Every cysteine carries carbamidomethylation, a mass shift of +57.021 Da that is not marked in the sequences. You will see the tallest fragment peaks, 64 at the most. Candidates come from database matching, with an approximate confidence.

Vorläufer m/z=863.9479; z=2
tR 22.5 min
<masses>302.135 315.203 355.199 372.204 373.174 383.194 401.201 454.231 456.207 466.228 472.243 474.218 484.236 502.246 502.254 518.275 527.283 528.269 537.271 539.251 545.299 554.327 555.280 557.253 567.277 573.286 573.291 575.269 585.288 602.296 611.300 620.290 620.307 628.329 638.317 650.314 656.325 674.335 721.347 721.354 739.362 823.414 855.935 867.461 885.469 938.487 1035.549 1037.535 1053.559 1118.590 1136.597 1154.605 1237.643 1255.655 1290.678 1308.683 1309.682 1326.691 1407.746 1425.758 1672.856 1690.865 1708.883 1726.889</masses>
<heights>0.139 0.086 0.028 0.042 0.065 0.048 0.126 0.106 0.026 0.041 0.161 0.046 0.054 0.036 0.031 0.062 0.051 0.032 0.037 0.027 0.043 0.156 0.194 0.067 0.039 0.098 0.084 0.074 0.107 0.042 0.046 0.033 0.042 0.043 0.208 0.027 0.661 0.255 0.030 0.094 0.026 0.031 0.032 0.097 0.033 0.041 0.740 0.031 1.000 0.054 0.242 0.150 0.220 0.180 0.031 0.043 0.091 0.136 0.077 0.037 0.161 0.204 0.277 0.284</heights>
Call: TAEVATTPATTEPAAPAK (0.90)
Mods: none; Molecular formula: C74H123N19O28; Error: +1.6 ppm; Residues whose order the peaks leave open: T1-E3, P8-A9, T10-E12, P13-A15, P16-K18
Identified fragments:
302.135 b3
315.203 y3
383.194 b4-H2O
401.201 b4
454.231 b5-H2O
472.243 b5
518.275 y11-H2O++
527.283 y11++
554.327 y6
555.280 b6-H2O
573.286 b6
628.329 y13++
656.325 b7-H2O
674.335 b7
867.461 y9-H2O
885.469 y9
938.487 y10-H2O
1035.549 y11-H2O
1053.559 y11
1136.597 y12-H2O
1154.605 y12
1237.643 y13-H2O
1255.655 y13
1308.683 y14-H2O
1326.691 y14
1407.746 y15-H2O
1425.758 y15
1726.889 prec

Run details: The sample was sourced from Chryseobacterium nematophagum. The proteins underwent trypsin digestion. Acquired on timsTOF HT.